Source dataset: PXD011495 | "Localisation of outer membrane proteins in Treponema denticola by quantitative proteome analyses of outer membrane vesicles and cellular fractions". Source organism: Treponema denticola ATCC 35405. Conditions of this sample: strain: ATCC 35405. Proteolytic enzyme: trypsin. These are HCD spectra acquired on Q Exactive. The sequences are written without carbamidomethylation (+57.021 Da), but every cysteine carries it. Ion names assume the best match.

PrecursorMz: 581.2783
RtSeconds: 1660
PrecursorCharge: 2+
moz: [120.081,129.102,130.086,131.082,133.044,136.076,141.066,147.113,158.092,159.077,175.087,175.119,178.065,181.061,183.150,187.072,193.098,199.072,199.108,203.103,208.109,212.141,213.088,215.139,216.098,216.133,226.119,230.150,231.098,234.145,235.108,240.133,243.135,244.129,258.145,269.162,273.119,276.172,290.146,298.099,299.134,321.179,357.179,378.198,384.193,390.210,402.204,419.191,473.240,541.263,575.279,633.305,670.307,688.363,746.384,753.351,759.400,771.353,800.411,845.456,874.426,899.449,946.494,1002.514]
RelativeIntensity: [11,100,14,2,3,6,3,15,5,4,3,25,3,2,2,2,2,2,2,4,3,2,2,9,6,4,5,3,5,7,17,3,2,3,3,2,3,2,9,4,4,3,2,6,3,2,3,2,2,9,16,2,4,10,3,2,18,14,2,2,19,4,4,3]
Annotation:
147.113,y1+ +K
234.145,y2+ +S
321.179,y3+ +S
378.198,y4+ +G
541.263,y5+ +Y
670.307,y6+ +E
771.353,y7+ +T
899.449,y8+ +K
129.102,y1-H2O+
130.086,y1-NH3+
216.133,y2-H2O+
235.108,a2+
120.081,imm. F
136.076,imm. Y
Best candidate: DFKTEYGSSK, 0.99
Monoisotopic mass: 1160.5350 Da
Mass error: +6.1 ppm
Explained intensity: 48%
Protein: Lipoprotein (TDE_0626, Q73Q18)
Protein positions: 54-63
Stretches of unproven order: D1-F2
Looks chimeric with: GTKDALGVEDR (2+, m/z 580.80): b2+ 159.077, y1+ 175.119, y2+ 290.146, y3+ 419.191, b5+ 473.240, y5+ 575.279, y6+ 688.363, y7+ 759.400, y8+ 874.426